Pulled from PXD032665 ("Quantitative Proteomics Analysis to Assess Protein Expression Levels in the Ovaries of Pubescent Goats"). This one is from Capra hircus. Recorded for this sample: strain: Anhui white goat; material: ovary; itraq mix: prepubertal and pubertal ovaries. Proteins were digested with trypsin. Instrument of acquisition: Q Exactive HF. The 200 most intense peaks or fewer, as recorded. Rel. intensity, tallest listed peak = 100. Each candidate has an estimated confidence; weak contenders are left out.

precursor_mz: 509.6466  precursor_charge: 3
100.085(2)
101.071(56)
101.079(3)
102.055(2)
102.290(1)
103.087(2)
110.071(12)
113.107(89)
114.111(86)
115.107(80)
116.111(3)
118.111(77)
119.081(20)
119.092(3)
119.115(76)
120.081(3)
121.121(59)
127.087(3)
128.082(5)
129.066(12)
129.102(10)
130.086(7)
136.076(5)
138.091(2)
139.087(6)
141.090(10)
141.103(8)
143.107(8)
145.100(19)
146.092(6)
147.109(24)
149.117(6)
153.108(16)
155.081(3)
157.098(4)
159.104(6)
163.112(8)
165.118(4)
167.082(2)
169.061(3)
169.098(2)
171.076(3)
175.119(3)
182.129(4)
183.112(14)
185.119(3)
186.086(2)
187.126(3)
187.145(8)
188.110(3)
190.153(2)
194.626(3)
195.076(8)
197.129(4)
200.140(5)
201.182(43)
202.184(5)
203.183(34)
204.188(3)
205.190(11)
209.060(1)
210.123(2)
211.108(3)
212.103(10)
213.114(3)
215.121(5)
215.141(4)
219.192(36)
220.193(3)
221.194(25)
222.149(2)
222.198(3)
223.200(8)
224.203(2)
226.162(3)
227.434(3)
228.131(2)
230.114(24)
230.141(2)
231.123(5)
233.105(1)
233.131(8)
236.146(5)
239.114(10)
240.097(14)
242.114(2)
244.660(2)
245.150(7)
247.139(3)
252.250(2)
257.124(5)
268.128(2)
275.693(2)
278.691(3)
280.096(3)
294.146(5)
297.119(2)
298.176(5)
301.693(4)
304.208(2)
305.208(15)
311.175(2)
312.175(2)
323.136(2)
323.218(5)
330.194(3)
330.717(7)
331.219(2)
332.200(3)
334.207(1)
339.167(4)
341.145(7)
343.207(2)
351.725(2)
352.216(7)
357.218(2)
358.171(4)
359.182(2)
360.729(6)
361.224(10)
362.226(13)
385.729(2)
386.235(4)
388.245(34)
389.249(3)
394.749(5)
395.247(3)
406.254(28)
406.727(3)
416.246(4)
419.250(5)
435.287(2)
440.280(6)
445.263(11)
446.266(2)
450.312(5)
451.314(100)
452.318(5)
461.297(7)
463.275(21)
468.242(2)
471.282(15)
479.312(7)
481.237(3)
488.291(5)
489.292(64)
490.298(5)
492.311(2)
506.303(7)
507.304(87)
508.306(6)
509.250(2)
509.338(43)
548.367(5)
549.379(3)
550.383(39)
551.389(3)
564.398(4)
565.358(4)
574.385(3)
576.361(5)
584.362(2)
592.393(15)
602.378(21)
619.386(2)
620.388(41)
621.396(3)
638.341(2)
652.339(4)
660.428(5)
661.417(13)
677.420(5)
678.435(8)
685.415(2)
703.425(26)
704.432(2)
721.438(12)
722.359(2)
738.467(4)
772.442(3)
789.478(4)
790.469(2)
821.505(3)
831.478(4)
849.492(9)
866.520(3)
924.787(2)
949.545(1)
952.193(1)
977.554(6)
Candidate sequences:
- (itraq8)-TTITQQVK(itraq8) (confidence 0.99)
PTMs: an iTRAQ 8-plex tag on the N-terminus and an iTRAQ 8-plex tag on K8
Elemental formula: C53[13C]14H119N17[15N]2O20
Mass error: -7.2 ppm
Matched intensity: 53%
Cleavages seen: 7 of 7
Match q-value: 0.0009
Precursor neutral mass: 1525.918 Da
Peak annotations:
| m/z | ion |
|---|---|
| 101.07 | imm. Q |
| 113.11 | tag reporter |
| 114.11 | tag reporter |
| 115.11 | tag reporter |
| 116.11 | tag reporter |
| 118.11 | tag reporter |
| 119.12 | tag reporter |
| 121.12 | tag reporter |
| 226.16 | y1++ |
| 275.69 | y2++ |
| 305.21 | tag ion |
| 358.17 | int(TQQ) |
| 406.25 | b1+ |
| 451.31 | y1+ |
| 452.32 | y1+ isotope |
| 479.31 | a2+ |
| 489.29 | b2-H2O+ |
| 490.30 | b2-H2O+ isotope |
| 507.30 | b2+ |
| 508.31 | b2+ isotope |
| 550.38 | y2+ |
| 551.39 | y2+ isotope |
| 592.39 | a3+ |
| 602.38 | b3-H2O+ |
| 620.39 | b3+ |
| 621.40 | b3+ isotope |
| 660.43 | y3-H2O+ |
| 661.42 | y3-NH3+ |
| 678.44 | y3+ |
| 703.43 | b4-H2O+ |
| 704.43 | b4-H2O+ isotope |
| 721.44 | b4+ |
| 789.48 | y4-NH3+ |
| 831.48 | b5-H2O+ |
| 849.49 | b5+ |
| 977.55 | b6+ |